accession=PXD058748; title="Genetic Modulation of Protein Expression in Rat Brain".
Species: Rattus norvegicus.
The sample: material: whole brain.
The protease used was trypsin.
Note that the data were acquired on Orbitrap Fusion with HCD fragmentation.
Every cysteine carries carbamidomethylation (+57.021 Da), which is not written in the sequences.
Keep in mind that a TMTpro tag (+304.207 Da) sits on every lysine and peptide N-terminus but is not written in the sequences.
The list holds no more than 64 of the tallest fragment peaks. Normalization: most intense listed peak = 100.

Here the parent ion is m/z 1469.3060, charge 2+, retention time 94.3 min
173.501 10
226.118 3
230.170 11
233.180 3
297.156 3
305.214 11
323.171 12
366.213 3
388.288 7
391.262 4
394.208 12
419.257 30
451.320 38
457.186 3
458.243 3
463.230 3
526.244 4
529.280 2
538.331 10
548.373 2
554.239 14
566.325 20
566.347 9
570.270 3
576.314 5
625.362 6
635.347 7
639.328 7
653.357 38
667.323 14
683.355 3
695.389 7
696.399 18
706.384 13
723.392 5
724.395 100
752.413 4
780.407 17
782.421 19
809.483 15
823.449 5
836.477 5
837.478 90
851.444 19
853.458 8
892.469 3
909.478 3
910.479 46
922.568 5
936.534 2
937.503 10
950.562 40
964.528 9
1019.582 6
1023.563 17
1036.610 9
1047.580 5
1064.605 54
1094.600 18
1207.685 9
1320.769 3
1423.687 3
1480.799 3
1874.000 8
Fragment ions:
int. PQ 226.118
int. PQA 297.156
intact tag 305.214
int. PPQ 323.171
a1 391.262
int. PPQA 394.208
b1 419.257
y1 451.320
int. PQAC 457.186
int. ACIL 458.243
a2 538.331
int. PPQAC 554.239
b2 566.325
y2 566.347
int. PQACI 570.270
a3 625.362
b3-H2O 635.347
b3 653.357
int. PPQACI 667.323
int. PQACIL 683.355
y3 695.389
a4 696.399
b4-H2O 706.384
b4 724.395
y4 782.421
a5 809.483
b5 837.478
y5 853.458
y6-H2O 892.469
y6 910.479
a6 922.568
y15^2+ 937.503
b6 950.562
y7 1023.563
a7 1036.610
b7-NH3 1047.580
b7 1064.605
y8 1094.600
y9 1207.685
y10 1320.769
y11 1480.799
y15 1874.000
Leading candidate: NFSAIINPPQACILAIGASEDK
Confidence in the match: 99%
Molecular formula: C118[13C]14H215N29[15N]4O39S
Calculated mass: 2936.5927 Da
Error: +1.6 ppm
Explained intensity: 85%
Bond coverage: 18 of 21
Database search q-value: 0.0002
From protein: Dihydrolipoyllysine-residue acetyltransferase component of pyruvate dehydrogenase complex, mitochondrial (Dlat, P08461)
Organism: Rattus norvegicus
Order not shown by the fragments: P8-A11